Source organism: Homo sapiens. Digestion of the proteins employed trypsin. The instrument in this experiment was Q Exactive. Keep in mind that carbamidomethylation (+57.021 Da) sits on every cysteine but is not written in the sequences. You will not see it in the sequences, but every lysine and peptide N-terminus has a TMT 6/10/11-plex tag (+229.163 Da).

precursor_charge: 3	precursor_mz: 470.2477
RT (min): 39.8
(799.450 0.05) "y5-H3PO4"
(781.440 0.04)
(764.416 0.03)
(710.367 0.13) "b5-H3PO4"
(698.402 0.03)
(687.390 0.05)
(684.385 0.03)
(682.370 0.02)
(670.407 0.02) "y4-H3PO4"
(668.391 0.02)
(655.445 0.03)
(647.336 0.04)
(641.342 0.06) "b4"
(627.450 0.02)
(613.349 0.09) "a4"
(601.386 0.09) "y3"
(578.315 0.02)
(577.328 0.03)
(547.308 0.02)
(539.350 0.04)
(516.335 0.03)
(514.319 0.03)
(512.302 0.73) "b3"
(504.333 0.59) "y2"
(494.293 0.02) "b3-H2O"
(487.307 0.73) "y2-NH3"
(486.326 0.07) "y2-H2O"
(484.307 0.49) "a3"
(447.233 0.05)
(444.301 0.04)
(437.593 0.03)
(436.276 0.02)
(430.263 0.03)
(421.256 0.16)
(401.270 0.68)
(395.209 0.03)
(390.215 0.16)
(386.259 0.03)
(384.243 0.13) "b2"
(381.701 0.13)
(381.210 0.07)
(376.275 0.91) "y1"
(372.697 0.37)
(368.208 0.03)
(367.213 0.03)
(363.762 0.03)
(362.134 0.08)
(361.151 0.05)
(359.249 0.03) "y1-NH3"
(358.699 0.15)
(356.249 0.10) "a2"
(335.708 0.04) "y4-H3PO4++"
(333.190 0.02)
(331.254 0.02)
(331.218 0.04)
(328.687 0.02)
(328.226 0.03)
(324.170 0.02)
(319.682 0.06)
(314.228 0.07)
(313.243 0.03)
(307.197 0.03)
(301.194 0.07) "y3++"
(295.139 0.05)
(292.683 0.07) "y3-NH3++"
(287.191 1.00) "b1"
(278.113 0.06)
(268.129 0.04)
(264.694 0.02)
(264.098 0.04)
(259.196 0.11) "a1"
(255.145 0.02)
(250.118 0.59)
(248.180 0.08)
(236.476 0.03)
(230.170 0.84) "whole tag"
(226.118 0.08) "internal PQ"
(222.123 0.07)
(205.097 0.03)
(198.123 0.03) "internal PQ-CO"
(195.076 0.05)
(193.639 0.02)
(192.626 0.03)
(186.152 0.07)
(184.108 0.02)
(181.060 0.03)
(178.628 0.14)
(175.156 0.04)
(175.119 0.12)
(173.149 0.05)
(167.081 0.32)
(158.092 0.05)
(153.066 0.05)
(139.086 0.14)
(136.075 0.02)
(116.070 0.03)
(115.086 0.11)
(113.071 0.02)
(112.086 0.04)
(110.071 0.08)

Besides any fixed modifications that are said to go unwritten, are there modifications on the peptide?
Yes. Modification entry: phosphorylation on S5.

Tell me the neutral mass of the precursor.
A neutral mass of 1407.721 Da follows from (m/z − 1.00728) × 3.

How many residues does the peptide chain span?
It contains 8 residues.

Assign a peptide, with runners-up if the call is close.
  GPQES(+79.97)PQK [near certain]

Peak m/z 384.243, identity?
The ion observed at m/z 384.243 is b2. It represents the first 2 residues (GP), charge 1+.

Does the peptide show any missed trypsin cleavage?
Zero.

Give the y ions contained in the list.
y1, y2 and y3.

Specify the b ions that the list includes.
b1, b2, b3 and b4.